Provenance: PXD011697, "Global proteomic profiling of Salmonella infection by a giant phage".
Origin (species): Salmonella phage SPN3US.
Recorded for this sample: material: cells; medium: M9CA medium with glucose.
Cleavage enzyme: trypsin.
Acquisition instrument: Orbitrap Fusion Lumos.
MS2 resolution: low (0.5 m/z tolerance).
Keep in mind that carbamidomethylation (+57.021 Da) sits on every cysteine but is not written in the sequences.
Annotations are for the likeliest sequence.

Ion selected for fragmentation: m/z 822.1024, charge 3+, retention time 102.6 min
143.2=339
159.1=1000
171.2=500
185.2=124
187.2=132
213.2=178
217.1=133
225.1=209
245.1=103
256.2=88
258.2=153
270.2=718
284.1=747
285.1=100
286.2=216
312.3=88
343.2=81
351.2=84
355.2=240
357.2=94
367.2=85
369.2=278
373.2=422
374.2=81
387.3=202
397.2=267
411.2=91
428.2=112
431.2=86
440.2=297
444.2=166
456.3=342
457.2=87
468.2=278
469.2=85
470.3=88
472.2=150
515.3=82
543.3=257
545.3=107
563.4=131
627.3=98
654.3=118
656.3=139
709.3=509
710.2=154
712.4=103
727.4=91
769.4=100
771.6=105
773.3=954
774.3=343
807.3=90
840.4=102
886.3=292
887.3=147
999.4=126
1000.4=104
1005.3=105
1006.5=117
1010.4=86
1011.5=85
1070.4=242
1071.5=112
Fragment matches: Imm-W 159.1 | y6 773.3 | y2 284.1 | b3 270.2 | b2 171.2 | y6 iso1 774.3 | b4 456.3 | a2 143.2 | y7 886.3 | y9 1070.4 | y6 2+ 387.3 | y7 iso1 887.3 | y8 999.4 | a4 428.2 | y9 iso1 1071.5 | y4 545.3 | y13 2+ 771.6 | y18 2+ 1005.3 | b4 iso1 457.2 | y3 431.2
Suggested sequence: GIVWPDAIAPFQVAILPMNM[+15.9949]HK
Conf.: fairly confident, 90%
Alternative assignments: GIVWPDAIAPFQVAILPM[+15.9949]NMHK - doubtful, 5%
Modified residues: oxidation on M20; Theoretical neutral mass: 2463.2807 Da; Precursor error: +1.9 ppm; Backbone bonds with an ion: 11 of 21; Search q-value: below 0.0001; Neutral mass: 2463.285 Da; Order taken from the database: G1-I2, P5-A9, P10-V13, P17-M18, H21-K22